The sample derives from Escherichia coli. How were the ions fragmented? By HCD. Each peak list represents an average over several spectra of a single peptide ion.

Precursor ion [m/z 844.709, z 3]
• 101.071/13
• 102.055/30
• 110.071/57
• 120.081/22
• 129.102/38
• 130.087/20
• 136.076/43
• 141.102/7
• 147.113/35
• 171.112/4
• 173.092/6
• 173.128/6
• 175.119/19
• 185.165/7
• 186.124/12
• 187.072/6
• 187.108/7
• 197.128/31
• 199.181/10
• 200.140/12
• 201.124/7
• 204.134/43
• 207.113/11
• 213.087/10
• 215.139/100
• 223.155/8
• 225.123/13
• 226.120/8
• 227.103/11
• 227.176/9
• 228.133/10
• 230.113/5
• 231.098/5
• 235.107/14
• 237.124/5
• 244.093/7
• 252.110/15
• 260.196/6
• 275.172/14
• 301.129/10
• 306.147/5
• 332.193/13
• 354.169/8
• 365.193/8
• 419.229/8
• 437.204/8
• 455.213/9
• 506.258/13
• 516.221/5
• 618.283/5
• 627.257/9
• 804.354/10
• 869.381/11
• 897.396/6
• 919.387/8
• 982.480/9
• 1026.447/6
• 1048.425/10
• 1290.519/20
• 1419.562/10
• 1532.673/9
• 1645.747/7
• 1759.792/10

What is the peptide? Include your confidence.
EIETYHNLLEGGQEDFESSGAGK plus a sodium ion in place of a proton (+21.982 Da), site not determined, 99%

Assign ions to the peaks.
* 101.071 = imm Q
* 102.055 = a1
* 110.071 = imm H
* 120.081 = imm F
* 129.102 = y1-H2O
* 130.087 = y1-NH3
* 136.076 = imm Y
* 147.113 = y1
* 186.124 = y2-H2O
* 187.072 = int(EG)
* 187.108 = y2-NH3
* 199.181 = int(LL-CO)
* 200.140 = int(NL-CO)
* 204.134 = y2
* 213.087 = int(ET-H2O)
* 215.139 = a2
* 225.123 = b2-H2O
* 227.176 = int(LL)
* 228.133 = int(NL)
* 231.098 = int(ET)
* 244.093 = int(EGG)
* 252.110 = int(HN)
* 275.172 = y3
* 301.129 = int(YH)
* 332.193 = y4
* 354.169 = b3-H2O
* 365.193 = int(HNL)
* 419.229 = y5
* 455.213 = b4-H2O
* 506.258 = y6
* 516.221 = int(TYHN)
* 618.283 = b5-H2O
* 804.354 = y8
* 869.381 = b7-H2O
* 919.387 = y9
* 982.480 = b8-H2O
* 1048.425 = y10
* 1290.519 = y13
* 1419.562 = y14
* 1532.673 = y15
* 1645.747 = y16
* 1759.792 = y17

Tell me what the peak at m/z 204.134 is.
The peak at m/z 204.134 is assigned to y2, which represents the last 2 residues (GK), charge 1+.

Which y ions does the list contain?
y1, y2, y3, y4, y5, y6, y8, y9, y10, y13, y14, y15, y16 and y17.

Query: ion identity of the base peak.
m/z 215.139 is assigned as a2, that is, the first 2 residues (EI), charge 1+, minus CO.